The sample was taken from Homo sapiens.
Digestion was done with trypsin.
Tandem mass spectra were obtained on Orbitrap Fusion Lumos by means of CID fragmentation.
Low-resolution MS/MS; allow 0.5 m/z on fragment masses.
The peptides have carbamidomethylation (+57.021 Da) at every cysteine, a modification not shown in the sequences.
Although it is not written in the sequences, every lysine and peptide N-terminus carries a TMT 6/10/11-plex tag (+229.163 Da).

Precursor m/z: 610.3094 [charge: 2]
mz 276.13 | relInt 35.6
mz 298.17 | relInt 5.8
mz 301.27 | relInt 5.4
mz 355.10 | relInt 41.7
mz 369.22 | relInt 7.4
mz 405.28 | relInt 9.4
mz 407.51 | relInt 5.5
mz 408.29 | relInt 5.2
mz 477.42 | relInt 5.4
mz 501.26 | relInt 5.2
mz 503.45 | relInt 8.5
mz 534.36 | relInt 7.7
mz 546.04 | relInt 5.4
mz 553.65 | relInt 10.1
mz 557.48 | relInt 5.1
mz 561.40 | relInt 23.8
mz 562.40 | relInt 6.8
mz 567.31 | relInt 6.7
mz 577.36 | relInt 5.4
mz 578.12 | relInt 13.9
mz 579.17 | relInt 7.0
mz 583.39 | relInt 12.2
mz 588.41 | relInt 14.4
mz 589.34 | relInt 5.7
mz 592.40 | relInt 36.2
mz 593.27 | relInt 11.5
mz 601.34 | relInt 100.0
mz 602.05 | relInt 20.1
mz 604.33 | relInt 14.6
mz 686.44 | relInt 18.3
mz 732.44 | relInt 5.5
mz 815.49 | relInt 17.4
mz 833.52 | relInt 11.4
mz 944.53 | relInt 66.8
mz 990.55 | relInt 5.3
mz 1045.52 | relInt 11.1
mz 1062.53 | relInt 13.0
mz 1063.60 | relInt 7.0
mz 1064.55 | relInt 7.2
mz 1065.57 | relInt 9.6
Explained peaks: y2 276.13, y3 405.28, y4 534.36, b1 301.27, b3 557.48, b4 686.44, b5 815.49, b6 944.53, b7 1045.52, prec-H2O 2+ 601.34
Matches:
1) AQQEEETR (99%)
Mods: only the fixed ones | Formula: C46[13C]4H83N14[15N]O20 | Calculated monoisotopic mass: 1218.6043 Da | Precursor error: -0.1 ppm | Explained intensity: 45% | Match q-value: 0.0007 | From protein: Unconventional myosin-X (MYO10, Q9HD67) | Protein's organism: Homo sapiens | Measured neutral mass: 1218.604 Da | Residues whose order the peaks leave open: none